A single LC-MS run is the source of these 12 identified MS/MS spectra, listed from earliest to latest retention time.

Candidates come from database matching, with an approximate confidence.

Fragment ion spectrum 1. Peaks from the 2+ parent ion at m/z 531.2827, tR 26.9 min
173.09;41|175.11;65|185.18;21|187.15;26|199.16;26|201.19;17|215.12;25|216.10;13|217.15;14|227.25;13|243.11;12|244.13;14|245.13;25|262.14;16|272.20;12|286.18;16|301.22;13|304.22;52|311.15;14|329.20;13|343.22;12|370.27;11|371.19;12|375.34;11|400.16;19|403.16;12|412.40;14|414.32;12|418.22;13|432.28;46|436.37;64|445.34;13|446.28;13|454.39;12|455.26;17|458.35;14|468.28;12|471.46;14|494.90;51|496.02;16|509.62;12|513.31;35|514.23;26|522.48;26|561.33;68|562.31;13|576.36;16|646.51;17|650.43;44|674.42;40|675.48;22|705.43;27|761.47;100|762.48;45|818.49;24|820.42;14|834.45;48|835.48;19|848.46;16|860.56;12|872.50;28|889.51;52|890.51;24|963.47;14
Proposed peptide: TAQSIEGLSR, 0.99
Peaks accounted for:
y7	761.47
y5	561.33
y1	175.11
y8	889.51
y4	432.28
y7 iso1	762.48
b2	173.09
y6	674.42
y8-NH3	872.50
p-H2O^2+	522.48
y2-NH3	245.13
y8 iso1	890.51
y6 iso1	675.48
y2	262.14
y2-H2O	244.13
b3	301.22
y5 iso1	562.31
y8^2+	445.34
y4-H2O	414.32
b4-NH3	371.19
b4-H2O	370.27
y3	375.34

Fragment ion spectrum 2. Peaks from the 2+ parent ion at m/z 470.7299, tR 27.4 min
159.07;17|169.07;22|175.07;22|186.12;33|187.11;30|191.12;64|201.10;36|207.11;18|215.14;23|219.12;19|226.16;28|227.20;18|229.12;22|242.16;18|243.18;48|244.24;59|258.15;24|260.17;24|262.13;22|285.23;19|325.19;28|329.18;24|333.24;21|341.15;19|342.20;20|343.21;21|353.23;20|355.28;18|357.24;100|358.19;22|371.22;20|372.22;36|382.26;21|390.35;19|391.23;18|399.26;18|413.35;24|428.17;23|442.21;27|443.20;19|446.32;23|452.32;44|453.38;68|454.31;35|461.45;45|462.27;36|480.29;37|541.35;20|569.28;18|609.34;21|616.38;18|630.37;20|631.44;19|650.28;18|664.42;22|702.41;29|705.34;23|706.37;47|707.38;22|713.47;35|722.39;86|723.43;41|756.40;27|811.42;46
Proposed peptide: AFNQFADK, 0.90
Peaks accounted for:
y6	722.39
a2	191.12
y6 iso1	723.43
y4	480.29
b2-H2O	201.10
y2	262.13
y3 or b3	333.24
b2	219.12

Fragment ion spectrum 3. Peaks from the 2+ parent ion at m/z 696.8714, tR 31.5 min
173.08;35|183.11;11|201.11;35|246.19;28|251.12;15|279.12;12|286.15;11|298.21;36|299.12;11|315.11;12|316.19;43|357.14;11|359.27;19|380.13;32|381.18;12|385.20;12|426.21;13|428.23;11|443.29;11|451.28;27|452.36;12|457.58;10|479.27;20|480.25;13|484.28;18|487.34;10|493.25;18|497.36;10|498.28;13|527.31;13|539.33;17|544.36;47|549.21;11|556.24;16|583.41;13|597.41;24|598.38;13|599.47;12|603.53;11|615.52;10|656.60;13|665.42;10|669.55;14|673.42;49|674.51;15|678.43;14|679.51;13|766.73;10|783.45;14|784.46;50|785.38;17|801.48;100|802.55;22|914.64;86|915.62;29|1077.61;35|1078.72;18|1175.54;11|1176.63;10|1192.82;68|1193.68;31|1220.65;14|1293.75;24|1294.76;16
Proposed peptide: VTDYLQEGQIVK, 0.99
Peaks accounted for:
y7	801.48
y8	914.64
y10	1192.82
y7-NH3	784.46
y6	673.42
y5	544.36
b3	316.19
b3-H2O	298.21
b2	201.11
y9	1077.61
a2	173.08
y10 iso1	1193.68
y8 iso1	915.62
y2	246.19
a4	451.28
y11	1293.75
y7 iso1	802.55
b4	479.27
y3	359.27
y9 iso1	1078.72
y9^2+	539.33
y7-NH3 iso1	785.38
y11 iso1	1294.76
y6 iso1	674.51
y7-H2O	783.45
y5-NH3	527.31
b2-H2O	183.11
y4	487.34

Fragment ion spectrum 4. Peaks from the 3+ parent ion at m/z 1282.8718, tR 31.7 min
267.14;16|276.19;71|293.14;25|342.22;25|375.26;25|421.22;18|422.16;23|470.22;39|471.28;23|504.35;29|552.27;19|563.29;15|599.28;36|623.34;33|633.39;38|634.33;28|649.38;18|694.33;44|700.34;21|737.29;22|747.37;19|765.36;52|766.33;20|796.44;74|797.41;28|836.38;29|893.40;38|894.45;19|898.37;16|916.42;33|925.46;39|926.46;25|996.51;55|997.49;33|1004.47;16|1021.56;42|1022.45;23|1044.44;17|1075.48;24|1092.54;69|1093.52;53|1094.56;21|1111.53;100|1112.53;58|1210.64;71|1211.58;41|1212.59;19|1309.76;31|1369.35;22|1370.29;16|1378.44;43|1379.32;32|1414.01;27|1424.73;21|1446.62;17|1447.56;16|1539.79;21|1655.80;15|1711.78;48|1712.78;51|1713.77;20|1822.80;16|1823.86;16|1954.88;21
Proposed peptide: MYEQAAAQQAPDEQETTDQGDDDVVDAEYEEVKE, 0.99
Peaks accounted for:
y9	1111.53
y6	796.44
y2	276.19
y10	1210.64
b10	1092.54
y9 iso1	1112.53
y8	996.51
b10 iso1	1093.52
b7	765.36
y15 iso1	1712.78
y15	1711.78
b6	694.33
y24^2+	1378.44
b9	1021.56
y10 iso1	1211.58
y7	925.46
b8	893.40
y5	633.39
b5	623.34
y8 iso1	997.49
y11	1309.76
y4	504.35
y6 iso1	797.41
y25^2+	1414.01
y3	375.26
y7 iso1	926.46
b10-NH3	1075.48
b9 iso1	1022.45
a7	737.29
y12	1424.73
y13	1539.79
y17	1954.88
b7 iso1	766.33
b7-H2O	747.37
b4	552.27
b8 iso1	894.45
y16-NH3	1822.80
y16-NH3 iso1	1823.86
b18^2+ or b9-NH3	1004.47
a2	267.14

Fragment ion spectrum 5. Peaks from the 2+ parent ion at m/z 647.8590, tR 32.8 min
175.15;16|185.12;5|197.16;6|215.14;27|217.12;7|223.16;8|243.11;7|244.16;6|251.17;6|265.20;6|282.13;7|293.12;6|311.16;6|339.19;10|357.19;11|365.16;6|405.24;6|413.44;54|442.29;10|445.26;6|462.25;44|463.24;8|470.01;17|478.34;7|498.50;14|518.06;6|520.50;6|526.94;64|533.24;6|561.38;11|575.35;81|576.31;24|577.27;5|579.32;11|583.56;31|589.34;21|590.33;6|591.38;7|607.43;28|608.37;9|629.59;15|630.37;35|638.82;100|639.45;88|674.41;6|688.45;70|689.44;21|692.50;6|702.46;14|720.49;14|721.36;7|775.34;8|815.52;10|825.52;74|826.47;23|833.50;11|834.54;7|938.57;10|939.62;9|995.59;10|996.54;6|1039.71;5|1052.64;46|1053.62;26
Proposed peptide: ELGGLHILGTER, 0.99
Peaks accounted for:
p-H2O^2+	638.82
y5	575.35
y7	825.52
y6	688.45
y10^2+	526.94
y7^2+	413.44
y10	1052.64
y4	462.25
y11^2+	583.56
b6	607.43
a2	215.14
y10 iso1	1053.62
y5 iso1	576.31
y7 iso1	826.47
b6-H2O	589.34
y6 iso1	689.44
y8^2+	470.01
y1	175.15
b7-H2O	702.46
y9^2+	498.50
b7	720.49
b8	833.50
a6	579.32
b4	357.19
a5	442.29
y8	938.57
y9	995.59
b4-H2O	339.19
b8-H2O	815.52
b6 iso1	608.37
y4 iso1	463.24
b3-H2O	282.13
b7 iso1	721.36
b8 iso1	834.54
b2	243.11
a7	692.50
y3	405.24
b6-H2O iso1	590.33
y4-NH3	445.26
y9 iso1	996.54

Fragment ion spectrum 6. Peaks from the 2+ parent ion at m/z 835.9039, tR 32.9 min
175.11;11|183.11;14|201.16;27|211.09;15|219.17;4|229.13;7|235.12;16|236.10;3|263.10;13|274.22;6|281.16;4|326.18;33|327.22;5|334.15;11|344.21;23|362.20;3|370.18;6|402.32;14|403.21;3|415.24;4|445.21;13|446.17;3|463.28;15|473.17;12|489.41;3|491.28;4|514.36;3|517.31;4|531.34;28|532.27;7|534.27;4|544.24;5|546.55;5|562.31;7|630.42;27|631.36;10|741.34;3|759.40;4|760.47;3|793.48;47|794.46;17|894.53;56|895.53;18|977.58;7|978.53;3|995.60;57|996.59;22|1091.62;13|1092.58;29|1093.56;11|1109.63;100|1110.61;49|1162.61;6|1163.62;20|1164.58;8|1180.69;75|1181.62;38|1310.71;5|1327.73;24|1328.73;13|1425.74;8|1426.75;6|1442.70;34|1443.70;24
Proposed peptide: EVDFANTTYVEQVR, 0.99
Peaks accounted for:
y9	1109.63
y10	1180.69
y8	995.60
y7	894.53
y9 iso1	1110.61
y6	793.48
y10 iso1	1181.62
y12	1442.70
b3-H2O	326.18
y9-NH3	1092.58
y4	531.34
y5	630.42
a2	201.16
y12 iso1	1443.70
y11	1327.73
b3	344.21
y8 iso1	996.59
y10-NH3	1163.62
y7 iso1	895.53
y6 iso1	794.46
b2-H2O	211.09
a4	463.28
y3	402.32
y11 iso1	1328.73
y9-H2O	1091.62
b4-H2O	473.17
y9-NH3 iso1	1093.56
y1	175.11
y5 iso1	631.36
y12-NH3	1425.74
y10-NH3 iso1	1164.58
y4 iso1	532.27
b2	229.13
y8-H2O	977.58
b5	562.31
y2	274.22
y10-H2O	1162.61
y12-NH3 iso1	1426.75
y11-NH3	1310.71
b5-H2O	544.24
b7-H2O	759.40
b4	491.28
a5	534.27
y8-H2O^2+	489.41
y3 iso1	403.21
y4-NH3	514.36

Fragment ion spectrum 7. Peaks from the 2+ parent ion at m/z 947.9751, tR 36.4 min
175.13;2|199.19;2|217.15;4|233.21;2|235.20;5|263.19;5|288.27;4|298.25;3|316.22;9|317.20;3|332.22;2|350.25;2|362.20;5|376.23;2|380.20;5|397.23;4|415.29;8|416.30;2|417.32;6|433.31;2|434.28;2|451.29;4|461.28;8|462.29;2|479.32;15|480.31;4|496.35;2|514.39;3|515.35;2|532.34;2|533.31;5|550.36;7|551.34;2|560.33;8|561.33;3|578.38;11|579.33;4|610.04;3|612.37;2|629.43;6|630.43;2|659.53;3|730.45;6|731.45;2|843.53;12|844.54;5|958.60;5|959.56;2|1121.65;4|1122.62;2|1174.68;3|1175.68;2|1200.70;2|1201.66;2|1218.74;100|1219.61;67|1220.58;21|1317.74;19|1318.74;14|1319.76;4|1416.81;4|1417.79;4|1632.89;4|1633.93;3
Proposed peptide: VYSEVVPYDITPDEIR, 0.99
Peaks accounted for:
y10	1218.74
y10 iso1	1219.61
y11	1317.74
b4	479.32
y11 iso1	1318.74
y7	843.53
b5	578.38
b4-H2O	461.28
b5-H2O	560.33
a5	550.36
y5	629.43
y3	417.32
y6	730.45
y7 iso1	844.54
a2	235.20
y8	958.60
b2	263.19
y12	1416.81
y2	288.27
y14	1632.89
a4	451.29
b4 iso1	480.31
y12 iso1	1417.79
b5 iso1	579.33
y9	1121.65
y10^2+	610.04
y14 iso1	1633.93
y4-H2O	514.39
b3	350.25
y10-NH3	1201.66
y6 iso1	731.45
y5 iso1	630.43
y8 iso1	959.56
y5-NH3	612.37
y9 iso1	1122.62
b3-H2O	332.22
y4	532.34
y1	175.13
y10-H2O	1200.70

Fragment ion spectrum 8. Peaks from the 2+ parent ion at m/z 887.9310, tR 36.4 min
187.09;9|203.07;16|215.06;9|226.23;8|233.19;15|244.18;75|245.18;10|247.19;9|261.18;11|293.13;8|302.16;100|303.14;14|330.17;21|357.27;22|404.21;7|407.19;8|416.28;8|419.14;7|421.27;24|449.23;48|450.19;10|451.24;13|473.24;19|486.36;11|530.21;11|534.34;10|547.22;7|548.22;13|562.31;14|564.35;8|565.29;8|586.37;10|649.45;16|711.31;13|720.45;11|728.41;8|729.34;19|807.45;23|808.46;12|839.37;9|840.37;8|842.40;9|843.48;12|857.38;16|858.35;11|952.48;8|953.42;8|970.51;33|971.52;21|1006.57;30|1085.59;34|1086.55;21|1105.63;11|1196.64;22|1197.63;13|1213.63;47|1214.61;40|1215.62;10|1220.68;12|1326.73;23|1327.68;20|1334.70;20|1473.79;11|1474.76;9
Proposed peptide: SDVFIQDYSAYEIPK, 0.99
Peaks accounted for:
b3	302.16
y2	244.18
b4	449.23
y10	1213.63
y10 iso1	1214.61
y9	1085.59
y8	970.51
a4	421.27
y7	807.45
y11	1326.73
y3	357.27
y8 iso1	971.52
y9 iso1	1086.55
y11 iso1	1327.68
y5	649.45
b2	203.07
b5	562.31
y7 iso1	808.46
y4	486.36
y12	1473.79
y6	720.45
a5	534.34
b4 iso1	450.19
y12 iso1	1474.76
y8-H2O	952.48
y2-H2O	226.23
y12-H2O^2+	728.41
y7^2+	404.21

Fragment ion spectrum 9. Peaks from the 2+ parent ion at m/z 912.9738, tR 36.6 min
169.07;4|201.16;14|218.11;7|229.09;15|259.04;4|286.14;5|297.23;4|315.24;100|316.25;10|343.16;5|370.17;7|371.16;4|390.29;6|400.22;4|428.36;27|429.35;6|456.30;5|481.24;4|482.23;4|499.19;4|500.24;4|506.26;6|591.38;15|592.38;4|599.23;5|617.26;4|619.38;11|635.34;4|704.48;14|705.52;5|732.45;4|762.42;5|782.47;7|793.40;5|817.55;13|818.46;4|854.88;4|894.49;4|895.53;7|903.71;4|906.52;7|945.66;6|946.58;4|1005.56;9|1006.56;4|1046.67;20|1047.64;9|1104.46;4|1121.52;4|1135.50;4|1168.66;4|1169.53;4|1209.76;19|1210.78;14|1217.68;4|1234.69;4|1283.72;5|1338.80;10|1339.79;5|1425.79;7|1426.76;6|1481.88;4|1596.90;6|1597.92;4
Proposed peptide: VEGNSEYTQLLYIPAK, 0.99
Peaks accounted for:
y3	315.24
y4	428.36
y9	1046.67
y10	1209.76
y5	591.38
b2	229.09
a2 or y2-NH3	201.16
y6	704.48
y10 iso1	1210.78
y7	817.55
y11	1338.80
y9 iso1	1047.64
y12	1425.79
y2	218.11
y8	945.66
y14	1596.90
y4 iso1	429.35
y12 iso1	1426.76
b7-NH3	762.42
y11 iso1	1339.79
y6 iso1	705.52
b6-NH3	599.23
b3	286.14
y3-H2O	297.23
b10	1121.52
y5 iso1	592.38
y14 iso1	1597.92
y7 iso1	818.46
b11-NH3	1217.68
b10-NH3	1104.46
b11	1234.69
b4	400.22
y8 iso1	946.58

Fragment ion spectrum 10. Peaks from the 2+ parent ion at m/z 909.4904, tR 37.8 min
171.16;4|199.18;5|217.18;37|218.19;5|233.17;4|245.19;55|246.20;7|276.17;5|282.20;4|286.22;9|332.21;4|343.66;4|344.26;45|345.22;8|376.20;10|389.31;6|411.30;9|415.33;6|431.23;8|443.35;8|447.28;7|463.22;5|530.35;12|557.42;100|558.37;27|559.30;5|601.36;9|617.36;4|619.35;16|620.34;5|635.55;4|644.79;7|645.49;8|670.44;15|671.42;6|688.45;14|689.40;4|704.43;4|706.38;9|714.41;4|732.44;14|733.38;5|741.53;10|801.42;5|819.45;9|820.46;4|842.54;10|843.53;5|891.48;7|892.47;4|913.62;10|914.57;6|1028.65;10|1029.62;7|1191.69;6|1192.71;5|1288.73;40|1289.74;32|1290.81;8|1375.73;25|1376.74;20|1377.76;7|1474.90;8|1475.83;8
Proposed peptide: MIVVSPYDATAIPAIEK, 0.99
Peaks accounted for:
y5	557.42
b2	245.19
b3	344.26
y12	1288.73
a2	217.18
y12 iso1	1289.74
y5 iso1	558.37
y13	1375.73
y13 iso1	1376.74
y6	670.44
y13^2+	688.45
b5	530.35
y7	741.53
y9	913.62
y10	1028.65
y8	842.54
y14	1474.90
b4	443.35
y14 iso1	1475.83
y10 iso1	1029.62
y6 iso1	671.42
y3	389.31
y11	1191.69
y9 iso1	914.57
a4	415.33
y2	276.17
y8 iso1	843.53
y11 iso1	1192.71

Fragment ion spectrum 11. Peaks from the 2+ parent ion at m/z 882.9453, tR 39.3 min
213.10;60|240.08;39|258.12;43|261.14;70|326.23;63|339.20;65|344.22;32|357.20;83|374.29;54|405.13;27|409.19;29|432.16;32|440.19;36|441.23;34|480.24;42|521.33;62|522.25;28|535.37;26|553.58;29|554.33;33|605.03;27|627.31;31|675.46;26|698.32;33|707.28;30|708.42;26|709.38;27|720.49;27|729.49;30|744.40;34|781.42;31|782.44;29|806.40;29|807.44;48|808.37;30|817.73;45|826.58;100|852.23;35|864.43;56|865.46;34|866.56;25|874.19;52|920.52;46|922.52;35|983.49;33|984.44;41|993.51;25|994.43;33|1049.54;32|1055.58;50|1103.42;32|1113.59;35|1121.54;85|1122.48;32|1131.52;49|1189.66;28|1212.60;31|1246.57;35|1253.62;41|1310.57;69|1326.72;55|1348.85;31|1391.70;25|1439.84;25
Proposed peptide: IPDINNDSDFLFLNK, 0.99
Peaks accounted for:
y14^2+	826.58
y2	261.14
b3	326.23
y4	521.33
y11	1326.72
y3	374.29
p-H2O^2+	874.19
b10	1131.52
b9	984.44
y8	983.49
y10	1212.60
y6	781.42
b7	782.44
y4 iso1	522.25
y12^2+	720.49
b5-H2O	535.37
y12	1439.84
b12	1391.70

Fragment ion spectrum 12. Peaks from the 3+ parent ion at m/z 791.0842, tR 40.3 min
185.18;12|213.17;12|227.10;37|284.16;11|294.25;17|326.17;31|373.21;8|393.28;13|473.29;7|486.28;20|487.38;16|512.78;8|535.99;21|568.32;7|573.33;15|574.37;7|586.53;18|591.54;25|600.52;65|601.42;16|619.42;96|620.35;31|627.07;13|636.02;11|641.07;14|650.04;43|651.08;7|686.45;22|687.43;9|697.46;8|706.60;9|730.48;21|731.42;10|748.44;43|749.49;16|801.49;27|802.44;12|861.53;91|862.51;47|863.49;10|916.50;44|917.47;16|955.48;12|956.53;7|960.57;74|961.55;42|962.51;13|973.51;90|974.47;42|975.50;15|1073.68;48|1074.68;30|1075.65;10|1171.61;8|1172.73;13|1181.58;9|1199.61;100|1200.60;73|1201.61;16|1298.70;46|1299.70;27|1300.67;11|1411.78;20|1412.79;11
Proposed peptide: RSELSLDDGPEVLVLEPEVFK, 0.99
Peaks accounted for:
b11	1199.61
y5	619.42
y7	861.53
b9	973.51
y8	960.57
b11 iso1	1200.60
b11^2+	600.52
y9	1073.68
y7 iso1	862.51
b12	1298.70
b8	916.50
b12^2+	650.04
y6	748.44
y8 iso1	961.55
b9 iso1	974.47
y5 iso1	620.35
y9 iso1	1074.68
b7	801.49
b12 iso1	1299.70
b11-H2O^2+	591.54
b6	686.45
y6-H2O	730.48
b10^2+	535.99
b4	486.28
b13	1411.78
y2	294.25
y6 iso1	749.49
b8 iso1	917.47
b5	573.33
b12-H2O^2+	641.07
y10	1172.73
y3	393.28
b9-H2O	955.48
b7 iso1	802.44
b13 iso1	1412.79
b13^2+	706.60
b6 iso1	687.43
b11-H2O	1181.58
b13-H2O^2+	697.46
b3	373.21
b5 iso1	574.37

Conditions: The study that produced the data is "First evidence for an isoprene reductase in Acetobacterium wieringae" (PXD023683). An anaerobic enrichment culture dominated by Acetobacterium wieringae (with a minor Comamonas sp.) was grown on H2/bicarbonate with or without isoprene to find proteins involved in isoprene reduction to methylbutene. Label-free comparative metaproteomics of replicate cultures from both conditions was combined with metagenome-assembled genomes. Experimental condition: organism: enrichment culture (Acetobacterium wieringae and Comamonas sp.); material: cells; medium: H2/bicarbonate minimal medium; treatment: no isoprene; time: 10 days. Digestion protease: trypsin. Data were collected with HCD fragmentation on Orbitrap Fusion Lumos. MS2 resolution: low (0.5 m/z tolerance).